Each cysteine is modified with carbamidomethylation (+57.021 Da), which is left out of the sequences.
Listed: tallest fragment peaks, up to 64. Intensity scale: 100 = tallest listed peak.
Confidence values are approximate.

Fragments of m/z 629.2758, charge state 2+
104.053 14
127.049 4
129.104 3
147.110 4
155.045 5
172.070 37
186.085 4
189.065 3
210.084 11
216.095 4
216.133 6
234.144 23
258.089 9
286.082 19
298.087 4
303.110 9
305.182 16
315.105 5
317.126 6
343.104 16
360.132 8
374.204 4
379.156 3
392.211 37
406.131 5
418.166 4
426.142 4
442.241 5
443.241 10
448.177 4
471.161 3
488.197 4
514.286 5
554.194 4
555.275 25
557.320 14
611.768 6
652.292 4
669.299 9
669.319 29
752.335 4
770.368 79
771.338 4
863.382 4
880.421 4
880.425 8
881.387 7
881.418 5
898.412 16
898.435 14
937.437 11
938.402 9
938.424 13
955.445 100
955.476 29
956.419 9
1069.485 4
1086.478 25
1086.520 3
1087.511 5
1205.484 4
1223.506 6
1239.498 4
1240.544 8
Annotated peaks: 104.053 = imm(M), 147.110 = y1, 155.045 = b2-NH3, 172.070 = b2, 186.085 = int. GQ, 216.095 = int. TN, 216.133 = y2-H2O, 234.144 = y2, 286.082 = b3-NH3, 303.110 = b3, 305.182 = y3, 317.126 = int. MGQ, 343.104 = b4-NH3, 360.132 = b4, 374.204 = y4-H2O, 392.211 = y4, 471.161 = b5-NH3, 488.197 = b5, 555.275 = y5, 652.292 = y6-NH3, 669.319 = y6, 770.368 = y7, 880.421 = y8-H2O, 881.387 = y8-NH3, 898.435 = y8, 937.437 = y9-H2O, 938.424 = y9-NH3, 955.445 = y9, 1086.478 = y10
Likeliest peptide: GNMGQTNYSASK (confidence 99%)
Calculated mass: 1256.5456 Da; Explained intensity: 69%; Cleavages seen: 10 of 11; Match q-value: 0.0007; Precursor neutral mass: 1256.537 Da; Residues the ladder does not order: G1-N2

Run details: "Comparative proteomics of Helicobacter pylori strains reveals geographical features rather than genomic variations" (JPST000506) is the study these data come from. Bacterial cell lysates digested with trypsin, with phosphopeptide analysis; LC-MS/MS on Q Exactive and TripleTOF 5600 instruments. For digestion, trypsin was used.